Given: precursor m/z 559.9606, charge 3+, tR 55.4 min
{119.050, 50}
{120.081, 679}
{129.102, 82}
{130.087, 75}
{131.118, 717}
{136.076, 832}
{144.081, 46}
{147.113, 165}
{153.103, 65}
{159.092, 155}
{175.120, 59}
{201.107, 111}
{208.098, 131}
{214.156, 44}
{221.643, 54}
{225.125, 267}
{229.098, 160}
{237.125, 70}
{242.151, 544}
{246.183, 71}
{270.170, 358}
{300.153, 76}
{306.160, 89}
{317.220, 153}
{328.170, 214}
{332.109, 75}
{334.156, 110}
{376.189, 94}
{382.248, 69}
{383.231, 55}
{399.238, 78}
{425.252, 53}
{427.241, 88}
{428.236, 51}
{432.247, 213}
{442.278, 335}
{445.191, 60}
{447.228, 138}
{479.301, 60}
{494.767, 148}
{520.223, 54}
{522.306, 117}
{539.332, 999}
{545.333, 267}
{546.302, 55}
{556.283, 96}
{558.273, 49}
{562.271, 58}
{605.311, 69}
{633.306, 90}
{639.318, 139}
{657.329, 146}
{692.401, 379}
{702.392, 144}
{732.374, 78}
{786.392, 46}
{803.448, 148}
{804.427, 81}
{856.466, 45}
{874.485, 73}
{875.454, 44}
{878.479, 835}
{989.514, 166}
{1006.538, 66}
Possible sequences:
1. PMVVETFATYPPLGR (prob. 0.99)
Calculated monoisotopic mass: 1676.8596 Da; Cleavages seen: 11 of 14; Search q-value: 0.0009; Observed mass: 1676.860 Da; Order taken from the database: P1-M2, P12-G14
Ions assigned:
* 539.332 = y5
* 136.076 = imm. Y
* 120.081 = imm. F
* 270.170 = y5++
* 442.278 = y4
* 328.170 = b3
* 229.098 = b2
* 803.448 = y7
* 657.329 = b6
* 702.392 = y6
* 639.318 = b6-H2O
* 522.306 = y5-NH3
* 201.107 = a2
* 556.283 = b5
* 427.241 = b4
* 874.485 = y8
* 175.120 = y1
* 221.643 = y4++
* 425.252 = y4-NH3
* 786.392 = b7-H2O
* 856.466 = y8-H2O

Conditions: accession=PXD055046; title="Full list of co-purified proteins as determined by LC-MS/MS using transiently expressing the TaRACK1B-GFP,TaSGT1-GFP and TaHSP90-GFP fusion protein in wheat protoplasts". Taxonomy: Triticum aestivum. GFP-tagged wheat proteins TaRACK1B, TaSGT1 and TaHSP90 were transiently expressed in wheat protoplasts and immunoprecipitated to identify their co-purifying interacting proteins by LC-MS/MS. Each run holds the pull-down of one bait protein. Recorded for this sample: material: protoplasts; genotype: transient expression of TaSGT1-GFP; treatment: bait TaSGT1-GFP; time: 16 h after transfection; extract: immunoprecipitation eluate. Proteins were digested with trypsin. Precursor fragmentation: HCD.